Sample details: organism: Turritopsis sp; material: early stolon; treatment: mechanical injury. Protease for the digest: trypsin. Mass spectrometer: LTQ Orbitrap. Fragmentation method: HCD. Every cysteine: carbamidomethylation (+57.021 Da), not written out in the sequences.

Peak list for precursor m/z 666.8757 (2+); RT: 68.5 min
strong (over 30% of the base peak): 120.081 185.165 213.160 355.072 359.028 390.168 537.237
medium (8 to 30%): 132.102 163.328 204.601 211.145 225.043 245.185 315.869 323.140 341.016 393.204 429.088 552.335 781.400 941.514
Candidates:
1. LVEPIPYEFII [firm, 99%]
Modifications: none | Monoisotopic mass: 1331.7377 Da | Observed mass: 1331.737 Da | Cleavage: one end was not made by the enzyme | Residues whose order the peaks leave open: L1-V2, E3-I5, P6-E8
Interpreted peaks: 120.08 imm(F), 132.10 y1, 185.17 a2, 213.16 b2, 245.19 y2, 552.34 b5, 781.40 y6, 941.51 b8